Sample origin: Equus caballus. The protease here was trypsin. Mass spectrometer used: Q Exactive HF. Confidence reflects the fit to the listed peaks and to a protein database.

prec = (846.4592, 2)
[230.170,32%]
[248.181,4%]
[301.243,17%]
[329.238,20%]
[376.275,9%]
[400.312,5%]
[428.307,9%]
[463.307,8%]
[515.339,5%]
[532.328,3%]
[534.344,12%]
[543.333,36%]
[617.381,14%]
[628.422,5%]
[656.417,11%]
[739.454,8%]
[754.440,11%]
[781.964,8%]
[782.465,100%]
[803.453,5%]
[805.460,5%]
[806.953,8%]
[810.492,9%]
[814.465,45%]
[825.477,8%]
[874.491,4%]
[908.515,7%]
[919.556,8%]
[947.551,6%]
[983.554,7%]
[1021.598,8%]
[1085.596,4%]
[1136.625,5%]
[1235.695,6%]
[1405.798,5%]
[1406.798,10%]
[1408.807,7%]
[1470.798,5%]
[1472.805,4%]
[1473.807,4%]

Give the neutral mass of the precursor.
1690.904 Da [(m/z − 1.00728) × 2].

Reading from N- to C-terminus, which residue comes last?
K, lysine.

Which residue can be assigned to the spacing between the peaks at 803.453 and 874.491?
The step is 71.038; alanine (A) has residue mass 71.037 and matches it.

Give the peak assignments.
230.170: intact tag | 301.243: a1 | 329.238: b1 | 376.275: y1 | 400.312: a2 | 428.307: b2 | 463.307: y2 | 515.339: a3 | 534.344: y3 | 543.333: b3 | 617.381: y4-CH4SO | 628.422: a4 | 656.417: b4 | 739.454: b5-CH4SO | 754.440: y5-CH4SO | 803.453: b5 | 810.492: b6-CH4SO | 814.465: prec-CH4SO++ | 825.477: y6-CH4SO | 874.491: b6 | 947.551: b7-CH4SO | 1085.596: y8-CH4SO

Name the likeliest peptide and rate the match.
  (+229.16)-VVDLM(+15.99)AHM(+15.99)ASK(+229.16) - 99%